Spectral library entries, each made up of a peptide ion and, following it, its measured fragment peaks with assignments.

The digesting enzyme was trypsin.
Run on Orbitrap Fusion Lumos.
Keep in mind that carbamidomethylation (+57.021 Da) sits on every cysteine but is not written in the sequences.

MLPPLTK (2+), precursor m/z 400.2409
101.071 (18)
102.054 (21)
104.052 (220) [M immonium]
110.071 (194)
120.081 (186)
124.293 (20)
124.637 (22)
126.055 (42)
129.102 (167) [y1-H2O]
130.086 (182) [y1-NH3]
134.060 (26)
135.754 (20)
137.905 (21)
147.113 (145) [y1]
148.136 (44)
148.195 (24)
151.401 (23)
159.322 (22)
167.081 (90)
172.101 (34)
172.115 (363)
175.118 (54)
178.785 (26)
183.149 (39) [internal LP-CO]
196.144 (59)
211.144 (72) [internal LP]
214.100 (58)
217.136 (870) [a2]
230.150 (61) [y2-H2O]
233.163 (35)
242.096 (59)
245.131 (61) [b2]
248.161 (118) [y2]
260.198 (52)
282.621 (37)
290.637 (113)
308.197 (113) [internal LPP]
312.191 (58) [internal PLT]
361.244 (35) [y3]
364.169 (35)
370.157 (44)
409.244 (58) [internal PPLT]
427.171 (33)
427.254 (134)
453.193 (37)
458.295 (282) [y4]
468.276 (37)
537.342 (110) [y5-H2O]
555.348 (999) [y5]
580.263 (37)
590.241 (33)
608.259 (272)
671.095 (33)
755.327 (209)
How sure: confident, 98%

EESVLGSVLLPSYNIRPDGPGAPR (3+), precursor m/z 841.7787
159.112 (36) [internal SV-CO]
175.119 (39) [y1]
185.164 (17)
187.108 (26) [internal SV]
187.144 (28)
212.103 (26) [internal GPG]
215.139 (22)
226.118 (35) [internal PGA]
231.096 (41) [a2]
241.081 (45) [b2-H2O]
244.129 (21) [internal GSV]
255.144 (39) [y2-NH3]
259.092 (57) [b2]
272.170 (21) [y2]
298.137 (40)
300.192 (20) [internal SVL]
310.103 (79)
328.113 (160) [b3-H2O]
329.218 (19)
339.202 (24)
346.123 (82) [b3]
357.215 (50) [internal SVLG]
381.175 (58)
399.186 (51)
409.171 (52)
417.196 (16) [a4]
425.268 (17)
427.181 (105) [b4-H2O]
445.192 (29) [b4]
540.265 (25) [b5-H2O]
554.304 (526) [y6]
645.347 (44)
766.383 (64) [y8]
808.411 (24)
865.429 (144)
905.454 (24) [y9-NH3]
943.461 (56)
944.476 (24)
1035.537 (56)
1041.562 (23)
1056.538 (23)
1089.593 (18) [y21²⁺]
1090.118 (23)
1169.640 (32)
1252.611 (25)
1253.588 (43)
1268.704 (15)
1340.722 (25)
1355.748 (16)
1412.749 (130)
1479.734 (139) [y14-NH3]
1496.757 (572) [y14]
1525.846 (27)
1526.832 (43)
1592.817 (28) [y15-NH3]
1609.839 (269) [y15]
1722.925 (485) [y16]
1821.994 (205) [y17]
1909.024 (254) [y18]
1948.036 (78) [y19-H2O]
1966.046 (999) [y19]
2061.125 (36) [y20-H2O]
2079.130 (514) [y20]
2265.234 (80) [y22]
How sure: confident, 99%